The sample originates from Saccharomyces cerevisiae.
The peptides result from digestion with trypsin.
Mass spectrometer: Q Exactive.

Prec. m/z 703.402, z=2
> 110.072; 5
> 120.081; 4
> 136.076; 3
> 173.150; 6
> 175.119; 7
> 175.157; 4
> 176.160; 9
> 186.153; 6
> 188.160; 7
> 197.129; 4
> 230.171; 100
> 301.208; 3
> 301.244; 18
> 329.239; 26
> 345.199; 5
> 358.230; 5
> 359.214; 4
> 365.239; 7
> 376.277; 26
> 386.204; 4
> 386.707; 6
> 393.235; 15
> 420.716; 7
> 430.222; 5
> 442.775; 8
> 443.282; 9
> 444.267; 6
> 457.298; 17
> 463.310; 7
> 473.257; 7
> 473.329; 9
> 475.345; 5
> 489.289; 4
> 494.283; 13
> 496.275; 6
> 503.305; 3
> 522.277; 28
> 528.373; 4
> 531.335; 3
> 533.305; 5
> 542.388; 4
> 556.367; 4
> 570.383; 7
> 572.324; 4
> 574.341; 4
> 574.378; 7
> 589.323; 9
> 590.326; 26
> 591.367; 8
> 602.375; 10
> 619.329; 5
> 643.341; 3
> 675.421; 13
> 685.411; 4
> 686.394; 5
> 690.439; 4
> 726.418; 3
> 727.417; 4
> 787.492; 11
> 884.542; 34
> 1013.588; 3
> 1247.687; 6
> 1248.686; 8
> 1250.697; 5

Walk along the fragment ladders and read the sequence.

With m/z 703.402 and charge 2+, the precursor has a neutral mass of 1404.789 Da.

y ladder (C-terminus first), start = water + proton (19.018):
y1 376.277: +357.259 = K(+229.16)
y2 463.310: +87.033 = S
y3 591.367: +128.057 = Q
y4 690.439: +99.072 = V
y5 787.492: +97.053 = P
y6 884.542: +97.050 = P
y7 1013.588: +129.046 = E
Remaining mass between the last y ion and MH+: 392.21 = Y with the terminal +229.16

b ions: N-terminus first, starting mass one proton (1.007):
b1 393.235: +392.228 = Y with the terminal +229.16
b2 522.277: +129.042 = E
b3 619.329: +97.052 = P

Result: (+229.16)-YEPPVQSK(+229.16), 1404.802 Da (calculated).

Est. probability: 0.99
Peak labels:
136.076 → immonium Y
230.171 → intact tag
365.239 → a1+
376.277 → y1+
393.235 → b1+
442.775 → y6++
463.310 → y2+
494.283 → a2+
522.277 → b2+
574.341 → y3-NH3+
591.367 → y3+
619.329 → b3+
690.439 → y4+
787.492 → y5+
884.542 → y6+
1013.588 → y7+